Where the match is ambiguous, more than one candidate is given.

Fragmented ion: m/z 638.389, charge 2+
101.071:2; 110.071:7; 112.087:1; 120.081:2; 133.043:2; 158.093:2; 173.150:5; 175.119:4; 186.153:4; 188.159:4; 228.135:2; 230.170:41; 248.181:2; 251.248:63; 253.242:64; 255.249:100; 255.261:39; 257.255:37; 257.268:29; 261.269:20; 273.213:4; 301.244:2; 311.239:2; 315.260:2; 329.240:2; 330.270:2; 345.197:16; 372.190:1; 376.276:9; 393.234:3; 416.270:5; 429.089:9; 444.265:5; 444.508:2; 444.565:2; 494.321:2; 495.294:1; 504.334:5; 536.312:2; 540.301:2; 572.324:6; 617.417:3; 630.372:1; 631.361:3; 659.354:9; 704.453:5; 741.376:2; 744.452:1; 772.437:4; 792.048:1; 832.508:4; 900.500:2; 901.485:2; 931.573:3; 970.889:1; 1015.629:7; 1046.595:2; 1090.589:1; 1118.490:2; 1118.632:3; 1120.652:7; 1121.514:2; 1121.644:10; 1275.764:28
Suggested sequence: [TMT6plex]-DVQSLQK[TMT6plex]
Certainty: 85%
Other contenders: anything else (prob. 15%)
PTMs: a TMT 6/10/11-plex tag on the N-terminus and a TMT 6/10/11-plex tag on K7
Molecular formula: C50[13C]8H100N12[15N]2O17
Cleavages seen: 6 of 6
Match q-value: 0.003
Protein's organism: Cyprinodon variegatus
Observed mass: 1274.763 Da
Marked peaks: {"whole tag": 230.170, "p": 1275.764, "b1": 345.197, "b4": 659.354, "y1": 376.276, "b3": 572.324, "y2": 504.334, "a2": 416.270, "b2": 444.265, "y4": 704.453, "b5": 772.437, "y5": 832.508, "a4": 631.361, "y6": 931.573, "y3": 617.417, "b6": 900.500, "Imm-Q": 101.071}

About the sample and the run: The biological material was derived from Cyprinodon variegatus. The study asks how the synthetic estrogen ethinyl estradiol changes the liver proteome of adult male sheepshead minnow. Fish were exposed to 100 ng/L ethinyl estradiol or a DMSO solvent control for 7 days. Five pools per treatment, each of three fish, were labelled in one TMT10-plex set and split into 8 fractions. Recorded for this sample: run type: fraction series; material: liver; sex: male; TMT mix: 5 ethinyl estradiol 100 ng/L pools and 5 solvent control (DMSO) pools; time: 7 days exposure. Cleaved with trypsin. Instrument for these spectra: LTQ Orbitrap Elite.